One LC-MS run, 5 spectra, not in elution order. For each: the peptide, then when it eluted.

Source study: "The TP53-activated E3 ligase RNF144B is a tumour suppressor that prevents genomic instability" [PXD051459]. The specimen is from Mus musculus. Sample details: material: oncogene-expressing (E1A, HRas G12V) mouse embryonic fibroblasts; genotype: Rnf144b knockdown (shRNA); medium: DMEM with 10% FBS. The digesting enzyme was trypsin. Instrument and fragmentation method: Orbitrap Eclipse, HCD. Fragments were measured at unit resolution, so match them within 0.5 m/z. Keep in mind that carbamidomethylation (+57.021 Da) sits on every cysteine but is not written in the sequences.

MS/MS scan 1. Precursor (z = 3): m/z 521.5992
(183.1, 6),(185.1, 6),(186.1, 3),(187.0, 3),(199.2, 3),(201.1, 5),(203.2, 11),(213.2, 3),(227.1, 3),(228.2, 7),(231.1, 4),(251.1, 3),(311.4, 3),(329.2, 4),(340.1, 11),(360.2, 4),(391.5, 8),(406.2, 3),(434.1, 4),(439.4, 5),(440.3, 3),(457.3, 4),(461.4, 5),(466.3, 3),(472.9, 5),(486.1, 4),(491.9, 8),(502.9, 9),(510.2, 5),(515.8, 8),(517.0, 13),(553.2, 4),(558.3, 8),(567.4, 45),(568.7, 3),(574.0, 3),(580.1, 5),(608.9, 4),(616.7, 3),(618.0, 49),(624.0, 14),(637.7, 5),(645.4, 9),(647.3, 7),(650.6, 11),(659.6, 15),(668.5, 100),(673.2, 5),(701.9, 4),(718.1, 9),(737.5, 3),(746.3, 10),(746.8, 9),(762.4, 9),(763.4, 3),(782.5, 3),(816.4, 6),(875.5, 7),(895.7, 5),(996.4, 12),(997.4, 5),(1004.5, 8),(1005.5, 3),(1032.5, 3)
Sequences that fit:
#1 AGVTTEEIDHAVHLA (secure, 99%)
Identified fragments: y2 at 203.2 | y3 at 340.1 | y4 at 439.4 | y6 at 647.3 | y7 at 762.4 | y8 at 875.5 | y9 at 1004.5 | y9++ at 502.9 | y10++ at 567.4 | y11++ at 618.0 | y12++ at 668.5 | y13++ at 718.1 | y14++ at 746.3 | b3 at 228.2 | b4 at 329.2 | y2-H2O at 185.1 | y10-H2O++ at 558.3 | y12-H2O++ at 659.6 | b14+++ or y14-H2O+++ at 491.9 | y7 isotope at 763.4 | y9 isotope at 1005.5
Retention time: 57.3 min

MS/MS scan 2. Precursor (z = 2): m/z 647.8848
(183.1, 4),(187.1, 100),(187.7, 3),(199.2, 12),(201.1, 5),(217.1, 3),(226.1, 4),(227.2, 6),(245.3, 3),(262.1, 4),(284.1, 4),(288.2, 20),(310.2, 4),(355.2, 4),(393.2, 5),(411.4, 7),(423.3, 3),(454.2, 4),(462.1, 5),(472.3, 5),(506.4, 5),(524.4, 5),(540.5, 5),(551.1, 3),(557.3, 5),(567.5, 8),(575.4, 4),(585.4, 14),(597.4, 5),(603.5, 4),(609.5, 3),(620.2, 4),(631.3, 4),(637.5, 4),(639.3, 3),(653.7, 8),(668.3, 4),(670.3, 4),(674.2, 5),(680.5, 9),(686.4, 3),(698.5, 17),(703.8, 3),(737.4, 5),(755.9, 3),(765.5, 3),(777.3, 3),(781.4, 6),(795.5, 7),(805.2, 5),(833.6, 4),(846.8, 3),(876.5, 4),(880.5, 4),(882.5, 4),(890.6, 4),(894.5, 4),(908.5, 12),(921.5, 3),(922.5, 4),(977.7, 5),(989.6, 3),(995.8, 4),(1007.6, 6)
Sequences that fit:
#1 LLGATELPIVTPA (secure, 99%)
Identified fragments: y2 at 187.1 | y3 at 288.2 | y6 at 597.4 | b2 at 227.2 | b3 at 284.1 | b4 at 355.2 | b6 at 585.4 | b7 at 698.5 | b8 at 795.5 | b9 at 908.5 | b10 at 1007.6 | y9-H2O at 922.5 | b6-H2O at 567.5 | b7-H2O at 680.5 | b9-H2O at 890.6 | b10-H2O at 989.6 | a2 at 199.2 | a6 at 557.3
Retention time: 92.7 min

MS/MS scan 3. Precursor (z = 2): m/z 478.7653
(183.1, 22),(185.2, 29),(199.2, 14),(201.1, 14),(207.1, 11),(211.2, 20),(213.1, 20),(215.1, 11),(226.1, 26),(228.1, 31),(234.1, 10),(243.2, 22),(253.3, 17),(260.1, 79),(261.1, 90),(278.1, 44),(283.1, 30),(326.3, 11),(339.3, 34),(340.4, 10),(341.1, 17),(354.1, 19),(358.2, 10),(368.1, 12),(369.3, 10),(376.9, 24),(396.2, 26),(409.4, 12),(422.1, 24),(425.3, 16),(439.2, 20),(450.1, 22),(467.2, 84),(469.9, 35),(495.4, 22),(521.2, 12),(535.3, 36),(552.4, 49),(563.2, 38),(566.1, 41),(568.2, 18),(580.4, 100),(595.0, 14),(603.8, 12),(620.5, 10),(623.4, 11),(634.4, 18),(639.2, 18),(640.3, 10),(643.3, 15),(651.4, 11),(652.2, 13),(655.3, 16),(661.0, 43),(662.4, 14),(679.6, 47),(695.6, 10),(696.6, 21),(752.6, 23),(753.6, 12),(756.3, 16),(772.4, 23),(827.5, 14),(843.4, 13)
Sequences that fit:
#1 LAGPQLVQM (secure, 99%)
Identified fragments: y2 at 278.1 | y7 at 772.4 | y8 at 843.4 | b2 at 185.2 | b4 at 339.3 | b5 at 467.2 | b6 at 580.4 | y2-H2O at 260.1 | b7-NH3 at 662.4 | parent-H2O++ at 469.9
Retention time: 74.6 min

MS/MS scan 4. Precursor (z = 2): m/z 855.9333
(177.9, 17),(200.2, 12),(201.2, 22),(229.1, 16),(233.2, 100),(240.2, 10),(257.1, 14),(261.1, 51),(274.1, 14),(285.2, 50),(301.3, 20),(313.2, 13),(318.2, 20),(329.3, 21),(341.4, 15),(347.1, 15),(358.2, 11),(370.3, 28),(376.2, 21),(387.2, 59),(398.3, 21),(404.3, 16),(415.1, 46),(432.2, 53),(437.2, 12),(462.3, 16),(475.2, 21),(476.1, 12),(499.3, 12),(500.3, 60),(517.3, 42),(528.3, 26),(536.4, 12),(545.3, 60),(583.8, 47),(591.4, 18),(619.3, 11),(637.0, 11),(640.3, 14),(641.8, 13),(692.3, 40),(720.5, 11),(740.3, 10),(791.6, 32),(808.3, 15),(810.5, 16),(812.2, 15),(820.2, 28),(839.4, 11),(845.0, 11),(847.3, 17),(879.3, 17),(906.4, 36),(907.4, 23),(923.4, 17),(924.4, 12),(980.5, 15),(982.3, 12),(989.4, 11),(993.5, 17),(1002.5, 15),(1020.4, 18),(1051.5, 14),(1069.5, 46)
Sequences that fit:
#1 FLGNLPYDVTEDSIK (secure, 99%)
Identified fragments: y3 at 347.1 | y4 at 462.3 | y5 at 591.4 | y6 at 692.3 | y7 at 791.6 | y8 at 906.4 | y9 at 1069.5 | y10++ at 583.8 | y11++ at 640.3 | b2 at 261.1 | b3 at 318.2 | b4 at 432.2 | b5 at 545.3 | y9-H2O at 1051.5 | b4-NH3 at 415.1 | b5-NH3 at 528.3 | b9-NH3 at 1002.5 | a2 at 233.2 | a5 at 517.3 | y8 isotope at 907.4
Retention time: 83.2 min

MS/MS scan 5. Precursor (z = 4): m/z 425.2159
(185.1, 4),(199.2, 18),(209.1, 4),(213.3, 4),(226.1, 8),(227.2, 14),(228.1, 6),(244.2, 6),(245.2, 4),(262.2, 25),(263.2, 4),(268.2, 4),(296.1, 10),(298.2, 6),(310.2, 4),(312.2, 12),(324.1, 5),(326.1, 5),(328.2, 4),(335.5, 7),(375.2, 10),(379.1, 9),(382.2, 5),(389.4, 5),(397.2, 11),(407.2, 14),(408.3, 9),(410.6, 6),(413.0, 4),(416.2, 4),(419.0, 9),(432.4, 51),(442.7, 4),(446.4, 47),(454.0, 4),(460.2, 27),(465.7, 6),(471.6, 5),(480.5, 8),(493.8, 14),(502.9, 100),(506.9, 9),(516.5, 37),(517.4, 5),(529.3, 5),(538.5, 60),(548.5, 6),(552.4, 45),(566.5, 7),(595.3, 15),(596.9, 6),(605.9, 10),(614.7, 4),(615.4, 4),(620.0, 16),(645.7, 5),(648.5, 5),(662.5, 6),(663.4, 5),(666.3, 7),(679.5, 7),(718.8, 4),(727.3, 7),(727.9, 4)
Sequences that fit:
#1 SSSLLNGGSGGDYKLSR (probable, 95%)
Identified fragments: y2 at 262.2 | y5 at 666.3 | y12++ at 605.9 | b12++ at 516.5 | a5 at 460.2 | y3 or b4 at 375.2
Retention time: 74.1 min